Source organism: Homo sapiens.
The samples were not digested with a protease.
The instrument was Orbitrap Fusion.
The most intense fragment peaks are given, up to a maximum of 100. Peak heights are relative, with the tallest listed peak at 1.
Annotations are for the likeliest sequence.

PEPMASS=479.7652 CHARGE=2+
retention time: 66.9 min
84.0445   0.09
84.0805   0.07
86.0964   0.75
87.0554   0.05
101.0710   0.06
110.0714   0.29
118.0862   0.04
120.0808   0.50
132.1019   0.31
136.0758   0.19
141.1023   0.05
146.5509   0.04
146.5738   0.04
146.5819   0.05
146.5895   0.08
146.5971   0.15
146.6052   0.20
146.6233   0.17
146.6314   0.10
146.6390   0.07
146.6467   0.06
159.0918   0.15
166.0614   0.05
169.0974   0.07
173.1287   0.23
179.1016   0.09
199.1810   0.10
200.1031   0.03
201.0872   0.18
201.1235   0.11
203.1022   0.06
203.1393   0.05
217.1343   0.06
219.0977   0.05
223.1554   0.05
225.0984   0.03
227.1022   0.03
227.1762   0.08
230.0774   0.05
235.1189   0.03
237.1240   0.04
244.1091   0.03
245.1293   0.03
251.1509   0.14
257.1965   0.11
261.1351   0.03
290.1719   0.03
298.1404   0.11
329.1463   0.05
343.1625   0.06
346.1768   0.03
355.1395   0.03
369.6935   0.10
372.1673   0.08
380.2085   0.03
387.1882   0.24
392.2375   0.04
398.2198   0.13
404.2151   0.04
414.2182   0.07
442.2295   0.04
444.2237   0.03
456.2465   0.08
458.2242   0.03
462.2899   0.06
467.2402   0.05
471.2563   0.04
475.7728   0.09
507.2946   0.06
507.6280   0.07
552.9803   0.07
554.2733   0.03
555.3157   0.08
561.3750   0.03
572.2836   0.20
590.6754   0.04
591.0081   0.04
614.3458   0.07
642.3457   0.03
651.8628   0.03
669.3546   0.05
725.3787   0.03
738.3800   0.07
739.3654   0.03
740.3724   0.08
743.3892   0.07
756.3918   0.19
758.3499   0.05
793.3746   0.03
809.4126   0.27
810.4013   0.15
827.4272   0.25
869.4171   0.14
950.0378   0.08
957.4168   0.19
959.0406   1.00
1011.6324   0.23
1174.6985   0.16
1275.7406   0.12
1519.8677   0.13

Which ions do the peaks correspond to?
immonium L/I = 86.0964; immonium N = 87.0554; y1 = 132.1019; a2 = 199.1810; y2 = 203.1393; b2 = 227.1762; y3 = 290.1719; NDV internal = 329.1463; LND internal = 343.1625; y4-NH3 = 387.1882; y4 = 404.2151; LNDV internal = 442.2295; b4 = 456.2465; prec-NH3^2+ = 471.2563; b5 = 555.3157; b6 = 669.3546; b7-H2O = 738.3800; b7-NH3 = 739.3654; b7 = 756.3918; b8-H2O = 809.4126; b8-NH3 = 810.4013; b8 = 827.4272

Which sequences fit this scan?
ILNDVNSAL
Confidence: 0.99
Other candidates: none

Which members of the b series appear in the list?
b2, b4, b5, b6, b7 and b8.

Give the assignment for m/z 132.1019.
The peak at m/z 132.1019 comes from y1, that is, the last residue (L), charge 1+.